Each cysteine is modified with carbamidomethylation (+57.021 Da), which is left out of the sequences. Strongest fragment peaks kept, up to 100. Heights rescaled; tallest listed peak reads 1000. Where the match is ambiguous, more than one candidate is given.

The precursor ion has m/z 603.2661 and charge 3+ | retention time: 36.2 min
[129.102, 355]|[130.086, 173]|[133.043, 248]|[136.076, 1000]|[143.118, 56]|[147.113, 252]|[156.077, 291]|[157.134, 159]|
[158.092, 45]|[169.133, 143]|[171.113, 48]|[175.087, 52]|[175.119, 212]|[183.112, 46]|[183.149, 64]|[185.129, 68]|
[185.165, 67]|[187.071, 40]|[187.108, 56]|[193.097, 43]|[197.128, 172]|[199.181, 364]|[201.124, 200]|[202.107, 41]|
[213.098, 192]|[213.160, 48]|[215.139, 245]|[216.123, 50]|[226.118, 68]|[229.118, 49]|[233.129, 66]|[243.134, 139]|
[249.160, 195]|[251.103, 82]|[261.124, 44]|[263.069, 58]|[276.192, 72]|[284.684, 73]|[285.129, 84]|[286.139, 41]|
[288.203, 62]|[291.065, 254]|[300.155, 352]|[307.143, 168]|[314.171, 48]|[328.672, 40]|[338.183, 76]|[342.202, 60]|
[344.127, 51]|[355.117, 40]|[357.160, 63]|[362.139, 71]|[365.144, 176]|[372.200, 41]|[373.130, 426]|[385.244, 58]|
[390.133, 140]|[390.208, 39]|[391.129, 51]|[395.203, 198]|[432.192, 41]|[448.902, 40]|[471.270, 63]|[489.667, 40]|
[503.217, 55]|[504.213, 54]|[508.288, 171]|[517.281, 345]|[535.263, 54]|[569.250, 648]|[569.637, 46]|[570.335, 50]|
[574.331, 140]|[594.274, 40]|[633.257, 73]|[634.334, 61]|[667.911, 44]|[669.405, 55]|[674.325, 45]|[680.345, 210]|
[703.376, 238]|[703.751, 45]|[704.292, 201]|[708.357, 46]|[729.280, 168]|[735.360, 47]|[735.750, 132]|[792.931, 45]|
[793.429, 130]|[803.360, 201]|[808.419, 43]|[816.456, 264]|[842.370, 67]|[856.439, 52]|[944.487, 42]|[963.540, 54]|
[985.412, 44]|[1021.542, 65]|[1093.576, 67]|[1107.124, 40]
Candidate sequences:
#1 DM[Oxidation]QLEAVYICPVCGH	very high
PTMs: oxidation on M2 | Monoisotopic mass: 1806.7739 Da | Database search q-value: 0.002 | Source protein: Rubrerythrin (Cthe_1771, A3DGB3) | Protein's organism: Acetivibrio thermocellus | Observed mass: 1806.776 Da | Order not shown by the fragments: D1-M2, P11-V12
Ion assignments: 156.08 is y1 | 213.10 is y2 | 373.13 is y3 | 569.25 is y5 | 285.13 is y5 2+ | 729.28 is y6 | 365.14 is y6 2+ | 842.37 is y7 | 503.22 is y8 2+ | 263.07 is b2 | 391.13 is b3 | 504.21 is b4 | 633.26 is b5 | 704.29 is b6 | 803.36 is b7 | 355.12 is y3-H2O | 300.16 is internal EAV | 314.17 is internal LEA | 357.16 is internal CPV | 133.04 is imm C(cam) | 136.08 is imm Y

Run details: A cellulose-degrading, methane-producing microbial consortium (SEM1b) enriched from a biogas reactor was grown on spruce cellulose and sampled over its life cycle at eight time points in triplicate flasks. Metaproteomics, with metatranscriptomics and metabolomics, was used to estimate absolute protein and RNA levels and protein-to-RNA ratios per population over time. Sample details: organism: SEM1b microbial consortium (Ruminiclostridium thermocellum, Coprothermobacter proteolyticus, Methanothermobacter thermautotrophicus and others); material: cells from culture; medium: spruce cellulose medium; time: 13 h. Cleaved with trypsin. The instrument was Q Exactive, and the fragmentation method was HCD.